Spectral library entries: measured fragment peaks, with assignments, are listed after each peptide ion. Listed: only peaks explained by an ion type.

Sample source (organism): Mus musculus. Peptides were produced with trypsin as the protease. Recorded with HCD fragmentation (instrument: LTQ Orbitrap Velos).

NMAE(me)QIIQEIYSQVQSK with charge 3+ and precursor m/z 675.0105
147.112 / 191 "y1" | 215.100 / 218 "AE(me) internal" | 216.097 / 585 "SQ internal" | 218.097 / 396 "a2" | 228.133 / 261 "QV internal" | 234.144 / 428 "y2" |
240.097 / 235 "QE-H2O internal" | 242.148 / 348 "QI internal" | 246.090 / 711 "b2" | 258.107 / 413 "QE internal" | 315.165 / 340 "SQV internal" | 317.126 / 621 "b3" |
343.161 / 420 "AE(me)Q internal" | 344.194 / 480 "y3-H2O" | 345.179 / 636 "y3-NH3" | 362.205 / 459 "y3" | 460.189 / 398 "b4" | 461.280 / 500 "y4" |
572.300 / 213 "y5-NH3" | 588.249 / 442 "b5" | 684.305 / 257 "b6-NH3" | 701.329 / 520 "b6" | 839.424 / 999 "y7" | 952.496 / 224 "y8" |
1081.536 / 170 "y9"
Est. probability: 90%